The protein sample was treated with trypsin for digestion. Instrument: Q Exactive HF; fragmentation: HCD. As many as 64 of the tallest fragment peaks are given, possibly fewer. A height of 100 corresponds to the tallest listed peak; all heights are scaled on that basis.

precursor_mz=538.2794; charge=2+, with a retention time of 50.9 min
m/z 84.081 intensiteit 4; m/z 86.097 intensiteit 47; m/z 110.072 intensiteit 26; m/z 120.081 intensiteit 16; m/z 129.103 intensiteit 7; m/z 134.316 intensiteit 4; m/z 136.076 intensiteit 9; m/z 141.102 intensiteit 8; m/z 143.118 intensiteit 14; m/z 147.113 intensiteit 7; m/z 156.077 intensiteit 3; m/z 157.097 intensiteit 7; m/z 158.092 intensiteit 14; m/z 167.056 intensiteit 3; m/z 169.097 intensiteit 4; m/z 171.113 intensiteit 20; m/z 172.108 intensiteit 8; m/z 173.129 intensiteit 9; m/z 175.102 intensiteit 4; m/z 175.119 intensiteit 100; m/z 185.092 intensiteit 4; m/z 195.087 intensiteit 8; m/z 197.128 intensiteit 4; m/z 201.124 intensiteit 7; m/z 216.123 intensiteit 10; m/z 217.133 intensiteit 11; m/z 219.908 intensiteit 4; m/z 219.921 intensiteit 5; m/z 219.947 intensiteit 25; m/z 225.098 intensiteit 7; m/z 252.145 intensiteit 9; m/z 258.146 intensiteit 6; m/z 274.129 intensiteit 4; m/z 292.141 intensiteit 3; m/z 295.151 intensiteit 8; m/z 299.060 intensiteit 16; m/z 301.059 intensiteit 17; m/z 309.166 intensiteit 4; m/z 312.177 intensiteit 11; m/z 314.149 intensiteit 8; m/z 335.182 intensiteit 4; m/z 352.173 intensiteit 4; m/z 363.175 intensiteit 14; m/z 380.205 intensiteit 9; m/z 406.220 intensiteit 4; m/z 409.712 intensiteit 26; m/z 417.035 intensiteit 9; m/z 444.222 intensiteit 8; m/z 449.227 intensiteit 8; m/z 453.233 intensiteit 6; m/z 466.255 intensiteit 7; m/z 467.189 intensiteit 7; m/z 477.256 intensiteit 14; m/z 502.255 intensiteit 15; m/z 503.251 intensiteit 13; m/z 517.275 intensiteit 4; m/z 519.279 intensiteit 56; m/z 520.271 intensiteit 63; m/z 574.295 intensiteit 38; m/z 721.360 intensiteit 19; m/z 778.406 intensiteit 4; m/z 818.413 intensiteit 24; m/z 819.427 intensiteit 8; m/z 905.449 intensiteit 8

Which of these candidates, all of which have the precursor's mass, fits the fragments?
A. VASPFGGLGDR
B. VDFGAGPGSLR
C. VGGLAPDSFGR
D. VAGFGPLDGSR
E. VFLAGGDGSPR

Pick A, VASPFGGLGDR.

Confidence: 0.99
Peak labels: {"86.097": "L/I immonium", "120.081": "F immonium", "143.118": "a2", "157.097": "internal SP-CO", "158.092": "y1-NH3", "171.113": "b2", "175.119": "y1", "185.092": "internal SP", "258.146": "b3", "409.712": "y8²⁺", "444.222": "y9-H2O²⁺", "453.233": "y9²⁺", "517.275": "y5", "574.295": "y6", "721.360": "y7", "818.413": "y8", "905.449": "y9"}